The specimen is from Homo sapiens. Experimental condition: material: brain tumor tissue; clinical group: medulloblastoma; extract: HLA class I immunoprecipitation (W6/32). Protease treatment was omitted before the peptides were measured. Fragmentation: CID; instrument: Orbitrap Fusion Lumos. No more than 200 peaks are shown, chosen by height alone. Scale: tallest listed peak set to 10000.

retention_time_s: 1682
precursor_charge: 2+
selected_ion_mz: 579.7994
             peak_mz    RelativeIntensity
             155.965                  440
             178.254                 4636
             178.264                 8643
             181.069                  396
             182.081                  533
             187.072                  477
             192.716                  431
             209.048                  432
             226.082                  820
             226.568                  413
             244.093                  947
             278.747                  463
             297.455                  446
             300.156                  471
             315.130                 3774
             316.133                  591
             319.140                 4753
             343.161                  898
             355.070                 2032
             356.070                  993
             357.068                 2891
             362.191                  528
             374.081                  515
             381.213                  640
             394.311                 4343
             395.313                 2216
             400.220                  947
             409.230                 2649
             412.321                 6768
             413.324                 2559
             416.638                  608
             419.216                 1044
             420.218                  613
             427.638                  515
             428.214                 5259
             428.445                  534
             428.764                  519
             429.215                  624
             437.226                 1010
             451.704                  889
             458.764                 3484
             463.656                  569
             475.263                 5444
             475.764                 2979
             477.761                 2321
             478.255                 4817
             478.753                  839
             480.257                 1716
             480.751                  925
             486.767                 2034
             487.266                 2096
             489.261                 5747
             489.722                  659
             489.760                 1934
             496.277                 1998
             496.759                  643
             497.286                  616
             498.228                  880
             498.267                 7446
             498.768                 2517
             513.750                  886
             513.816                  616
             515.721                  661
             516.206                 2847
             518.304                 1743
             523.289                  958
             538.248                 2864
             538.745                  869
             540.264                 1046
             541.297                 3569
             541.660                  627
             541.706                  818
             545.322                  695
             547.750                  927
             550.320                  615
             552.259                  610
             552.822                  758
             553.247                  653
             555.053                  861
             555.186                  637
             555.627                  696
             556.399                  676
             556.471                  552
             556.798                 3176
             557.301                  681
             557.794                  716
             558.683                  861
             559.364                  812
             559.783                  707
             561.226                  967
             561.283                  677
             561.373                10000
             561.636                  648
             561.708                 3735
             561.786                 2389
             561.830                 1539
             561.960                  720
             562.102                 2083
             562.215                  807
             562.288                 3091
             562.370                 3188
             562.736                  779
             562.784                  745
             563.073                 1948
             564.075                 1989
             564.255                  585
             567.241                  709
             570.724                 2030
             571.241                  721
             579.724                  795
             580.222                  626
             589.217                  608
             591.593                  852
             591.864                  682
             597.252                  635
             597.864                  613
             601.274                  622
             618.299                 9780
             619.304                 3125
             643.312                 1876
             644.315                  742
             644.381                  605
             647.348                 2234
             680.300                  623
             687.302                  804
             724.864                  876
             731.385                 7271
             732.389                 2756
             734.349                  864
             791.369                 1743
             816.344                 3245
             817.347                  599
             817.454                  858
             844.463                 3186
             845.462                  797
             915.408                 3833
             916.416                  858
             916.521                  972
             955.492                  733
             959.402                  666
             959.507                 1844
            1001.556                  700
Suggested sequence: GEQLIGNKHY - 0.99
Mods: none
Formula: C51H79N15O16
Calculated mass: 1157.5829 Da
Precursor error: +1.1 ppm
Matched intensity: 30%
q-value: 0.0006
From protein: Guanine nucleotide exchange factor DBS (MCF2L, O15068)
Organism: Homo sapiens
Residues the ladder does not order: G1-E2, N7-K8
Assignments: 182.081 y_1, 187.072 b_2, 315.130 b_3, 316.133 b_3 isotope, 319.140 y_2, 400.220 a_4, 428.214 b_4, 429.215 b_4 isotope, 437.226 internal-GNKH, 478.255 y_8-17^2+, 478.753 y_8-17^2+ isotope, 480.257 b_9-18^2+, 480.751 b_9-17^2+, 486.767 y_8^2+, 487.266 y_8^2+ isotope, 489.261 b_9^2+, 489.760 b_9^2+ isotope, 523.289 b_5-18, 541.297 b_5, 561.283 y_4, 601.274 y_5-17, 618.299 y_5, 619.304 y_5 isotope, 731.385 y_6, 732.389 y_6 isotope, 844.463 y_7, 845.462 y_7 isotope, 955.492 y_8-17, 959.507 b_9-18